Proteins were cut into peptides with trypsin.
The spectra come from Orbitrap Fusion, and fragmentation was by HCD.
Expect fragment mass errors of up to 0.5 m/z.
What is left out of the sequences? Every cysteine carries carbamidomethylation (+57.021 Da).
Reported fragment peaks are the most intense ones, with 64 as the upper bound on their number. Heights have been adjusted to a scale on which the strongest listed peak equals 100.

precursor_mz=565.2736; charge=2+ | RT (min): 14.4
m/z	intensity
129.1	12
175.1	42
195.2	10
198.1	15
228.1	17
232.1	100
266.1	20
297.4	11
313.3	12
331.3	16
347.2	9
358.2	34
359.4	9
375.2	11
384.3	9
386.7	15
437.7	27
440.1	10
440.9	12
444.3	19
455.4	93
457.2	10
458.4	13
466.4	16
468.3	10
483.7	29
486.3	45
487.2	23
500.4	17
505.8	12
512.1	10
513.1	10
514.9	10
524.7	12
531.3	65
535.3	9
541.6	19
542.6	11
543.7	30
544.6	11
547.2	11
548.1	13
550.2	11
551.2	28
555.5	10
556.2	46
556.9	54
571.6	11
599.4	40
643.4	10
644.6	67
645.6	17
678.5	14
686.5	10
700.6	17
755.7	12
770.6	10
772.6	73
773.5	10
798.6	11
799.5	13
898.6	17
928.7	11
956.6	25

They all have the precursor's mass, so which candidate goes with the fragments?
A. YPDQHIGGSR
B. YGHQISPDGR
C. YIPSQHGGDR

B, YGHQISPDGR. Matches (b and y ions) = 3 for A, 16 for B and 4 for C.

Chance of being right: 99%
Fragment annotation: y1 = 175.1, y2 = 232.1, y3 = 347.2, b3 = 358.2, b3 M+1 = 359.4, y4 = 444.3, y8²⁺ = 455.4, a4 = 458.4, b4-H2O = 468.3, b4 = 486.3, y5 = 531.3, precursor-H2O²⁺ = 556.2, b5 = 599.4, y6 = 644.6, y6 M+1 = 645.6, b6 = 686.5, y7 = 772.6, y7 M+1 = 773.5, b8 = 898.6